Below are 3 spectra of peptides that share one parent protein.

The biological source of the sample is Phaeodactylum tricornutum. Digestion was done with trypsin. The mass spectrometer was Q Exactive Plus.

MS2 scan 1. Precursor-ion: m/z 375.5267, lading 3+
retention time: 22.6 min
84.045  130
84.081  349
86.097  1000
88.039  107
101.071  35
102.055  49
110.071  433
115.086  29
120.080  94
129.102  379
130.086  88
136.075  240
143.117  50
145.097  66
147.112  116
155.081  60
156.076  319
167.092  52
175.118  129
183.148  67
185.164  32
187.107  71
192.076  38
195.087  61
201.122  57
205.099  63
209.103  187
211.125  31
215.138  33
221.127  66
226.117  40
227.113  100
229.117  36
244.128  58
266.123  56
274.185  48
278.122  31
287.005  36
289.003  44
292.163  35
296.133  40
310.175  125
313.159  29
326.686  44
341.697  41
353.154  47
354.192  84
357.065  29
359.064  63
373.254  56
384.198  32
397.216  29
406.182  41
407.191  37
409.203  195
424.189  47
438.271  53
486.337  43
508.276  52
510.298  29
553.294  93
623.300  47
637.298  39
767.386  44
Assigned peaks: 86.097 imm(L/I); 129.102 y1-H2O; 84.081 imm(K-NH3); 136.075 imm(Y); 409.203 b4-CH4SO; 310.175 y2; 147.112 y1; 88.039 imm(D); 553.294 y4; 130.086 y1-NH3; 354.192 parent-CH4SO^3+; 438.271 y3; 508.276 b5-CH4SO; 623.300 b6-CH4SO; 767.386 y6; 326.686 y5^2+; 407.191 int. DKY; 292.163 y2-H2O; 384.198 y6^2+; 211.125 y3-NH3^2+
Candidates: {"M[Oxidation]PLDVDKYK": 0.99}

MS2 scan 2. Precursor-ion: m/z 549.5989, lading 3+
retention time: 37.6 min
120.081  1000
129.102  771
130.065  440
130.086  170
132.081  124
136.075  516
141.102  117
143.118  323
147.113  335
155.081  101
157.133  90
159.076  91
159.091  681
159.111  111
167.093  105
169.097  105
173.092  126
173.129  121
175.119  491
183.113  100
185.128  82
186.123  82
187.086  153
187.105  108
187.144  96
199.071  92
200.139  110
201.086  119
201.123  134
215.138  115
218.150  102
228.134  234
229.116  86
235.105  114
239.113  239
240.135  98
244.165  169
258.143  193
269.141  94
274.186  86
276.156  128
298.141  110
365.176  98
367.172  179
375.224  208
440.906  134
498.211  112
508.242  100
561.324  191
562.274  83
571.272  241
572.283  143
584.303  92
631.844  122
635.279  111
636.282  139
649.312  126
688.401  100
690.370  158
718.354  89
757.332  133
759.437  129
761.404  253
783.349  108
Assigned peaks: 120.081 imm(F); 129.102 y1-H2O; 159.091 imm(W); 147.113 y1; 761.404 y7; 239.113 b2; 375.224 y3; 258.143 y2-H2O; 561.324 y5; 367.172 b3; 130.086 y1-NH3; 690.370 y6; 276.156 y2
Candidates: {"THQFGWEAESVVEK": 0.99}

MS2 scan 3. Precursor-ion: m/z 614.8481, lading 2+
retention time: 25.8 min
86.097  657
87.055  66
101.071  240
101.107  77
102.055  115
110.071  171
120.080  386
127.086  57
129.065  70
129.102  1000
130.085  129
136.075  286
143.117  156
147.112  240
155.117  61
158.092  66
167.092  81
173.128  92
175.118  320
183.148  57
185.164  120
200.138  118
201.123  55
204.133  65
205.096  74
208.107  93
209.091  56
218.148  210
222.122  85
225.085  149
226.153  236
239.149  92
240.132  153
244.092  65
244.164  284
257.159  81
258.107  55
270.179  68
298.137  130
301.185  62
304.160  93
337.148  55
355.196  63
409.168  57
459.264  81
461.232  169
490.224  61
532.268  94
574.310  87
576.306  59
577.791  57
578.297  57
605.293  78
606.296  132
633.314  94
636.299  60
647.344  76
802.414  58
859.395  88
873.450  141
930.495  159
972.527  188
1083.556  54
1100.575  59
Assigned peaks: 129.102 y1-H2O; 86.097 imm(L/I); 101.071 imm(Q); 147.112 y1; 218.148 y2; 972.527 y10; 461.232 y5; 240.132 b2-NH3; 130.085 y1-NH3; 200.138 y2-H2O; 239.149 b2-H2O; 574.310 y6; 257.159 b2; 101.107 a1; 244.092 int. GAD; 258.107 int. ADA; 201.123 y2-NH3; 1083.556 y11-NH3
Candidates: {"KQVADLIGADAK": 0.99}

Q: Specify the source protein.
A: cysteine desulfurase (PTTT1_LOCUS46423, A0A8J9X822).

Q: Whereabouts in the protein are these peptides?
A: THQFGWEAESVVEK (30-43), KQVADLIGADAK (46-57), MPLDVDKYK (179-187).

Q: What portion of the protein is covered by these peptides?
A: 35 of 400 residues, which is 9%.